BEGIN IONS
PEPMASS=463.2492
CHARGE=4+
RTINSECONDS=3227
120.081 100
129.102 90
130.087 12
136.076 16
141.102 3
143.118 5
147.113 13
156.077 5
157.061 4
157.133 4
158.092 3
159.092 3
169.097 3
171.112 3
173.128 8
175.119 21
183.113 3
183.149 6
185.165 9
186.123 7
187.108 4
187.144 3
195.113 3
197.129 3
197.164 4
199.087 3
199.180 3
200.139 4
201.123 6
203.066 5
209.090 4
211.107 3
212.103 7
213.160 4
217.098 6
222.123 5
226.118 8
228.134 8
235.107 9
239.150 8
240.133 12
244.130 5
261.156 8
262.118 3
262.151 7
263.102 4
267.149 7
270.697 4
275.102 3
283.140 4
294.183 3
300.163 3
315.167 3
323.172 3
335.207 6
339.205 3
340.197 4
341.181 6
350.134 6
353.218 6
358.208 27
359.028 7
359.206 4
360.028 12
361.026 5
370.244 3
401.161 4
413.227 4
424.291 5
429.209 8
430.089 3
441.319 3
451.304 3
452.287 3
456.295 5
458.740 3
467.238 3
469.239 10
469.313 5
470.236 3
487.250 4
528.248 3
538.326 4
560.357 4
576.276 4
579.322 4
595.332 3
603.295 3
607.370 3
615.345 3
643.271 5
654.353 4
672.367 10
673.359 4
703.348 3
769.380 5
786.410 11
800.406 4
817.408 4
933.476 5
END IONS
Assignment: VQKLVSDFFNGKEPNK
Confidence in the match: 0.99
Runners-up: none
Modifications: none
Elemental formula: C84H132N22O25
Error: -3.1 ppm
Bond coverage: 10 of 15
Residues whose order the peaks leave open: V1-Q2, K3-L4, V5-F8
Peak assignments:
imm F	120.081
y1-H2O	129.102
y1-NH3	130.087
y1	147.113
a2	200.139
b2-NH3	211.107
b2	228.134
y4++	244.130
y2	261.156
internal GKE	315.167
b3-NH3	339.205
y3-H2O	340.197
y3-NH3	341.181
internal SDF	350.134
y3	358.208
internal QKL	370.244
internal NGKE	429.209
a4	441.319
b4-H2O	451.304
b4-NH3	452.287
y8++	467.238
y4-H2O	469.239
b4	469.313
y4	487.250
y5	615.345
y6-H2O	654.353
y6	672.367
b12-H2O++	673.359
y7-NH3	769.380
y7	786.410
y8	933.476

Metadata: Proteins were proteolysed with trypsin. Spectra were recorded on Q Exactive using HCD fragmentation.